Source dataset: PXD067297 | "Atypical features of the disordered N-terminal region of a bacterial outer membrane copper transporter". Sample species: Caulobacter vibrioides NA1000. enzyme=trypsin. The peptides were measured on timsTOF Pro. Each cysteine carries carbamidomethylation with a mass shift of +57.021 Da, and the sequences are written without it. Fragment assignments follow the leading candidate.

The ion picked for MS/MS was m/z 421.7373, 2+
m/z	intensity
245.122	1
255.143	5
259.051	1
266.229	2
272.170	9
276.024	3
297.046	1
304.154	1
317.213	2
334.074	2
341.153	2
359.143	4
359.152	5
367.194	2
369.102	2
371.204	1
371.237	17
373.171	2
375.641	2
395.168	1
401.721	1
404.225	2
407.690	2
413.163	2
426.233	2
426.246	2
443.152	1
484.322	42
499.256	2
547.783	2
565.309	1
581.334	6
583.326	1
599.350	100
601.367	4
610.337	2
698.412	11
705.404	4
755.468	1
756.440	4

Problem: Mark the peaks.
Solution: y2-NH3 255.143, y2 272.170, b4 359.152, y3 371.237, y4 484.322, y5-H2O 581.334, y5 599.350, y6 698.412

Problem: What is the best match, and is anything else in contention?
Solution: SGVDIVPR
Confidence in the match: 0.99

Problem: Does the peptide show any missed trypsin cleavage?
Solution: No, none.